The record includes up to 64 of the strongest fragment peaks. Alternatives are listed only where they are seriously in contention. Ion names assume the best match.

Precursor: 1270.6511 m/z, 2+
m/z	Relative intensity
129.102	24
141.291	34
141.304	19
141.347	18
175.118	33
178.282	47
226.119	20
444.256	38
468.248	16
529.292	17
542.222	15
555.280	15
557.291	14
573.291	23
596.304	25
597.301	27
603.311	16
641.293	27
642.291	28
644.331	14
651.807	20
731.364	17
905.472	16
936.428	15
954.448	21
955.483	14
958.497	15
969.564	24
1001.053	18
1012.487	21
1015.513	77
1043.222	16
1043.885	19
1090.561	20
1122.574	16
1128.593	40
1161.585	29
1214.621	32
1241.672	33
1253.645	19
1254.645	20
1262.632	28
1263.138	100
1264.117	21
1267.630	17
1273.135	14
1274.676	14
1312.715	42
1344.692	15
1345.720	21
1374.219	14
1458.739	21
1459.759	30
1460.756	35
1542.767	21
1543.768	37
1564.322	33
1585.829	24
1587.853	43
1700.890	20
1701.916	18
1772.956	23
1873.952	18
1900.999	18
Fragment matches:
y(1): 175.118
b(7): 542.222
y(5): 603.311
b(8): 641.293
b(11)-18: 936.428
b(11): 954.448
y(9)-17: 958.497
b(14): 1267.630
y(13): 1344.692
y(14): 1458.739
Candidate: GGPSAGDVEAIKNAIANASTLAEVER
Confidence in the match: high, 90%
Modified residues: none; Theoretical neutral mass: 2539.2878 Da; Error: -0.1 ppm; Bonds covered: 8 of 25; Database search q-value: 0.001; Source protein: U2 small nuclear ribonucleoprotein A' (Snrpa1, P57784); Residues: 194-219; Organism: Mus musculus; Precursor neutral mass: 2539.288 Da

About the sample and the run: The sample under study is from Mus musculus. Sample conditions: material: chromatoid body from testis; genotype: Smg6 germ-cell conditional knockout (Ngn3-Cre); extract: DDX4 immunoprecipitation (chromatoid body isolation). Digestion was done with trypsin. The instrument was LTQ Orbitrap Elite, and the fragmentation method was HCD.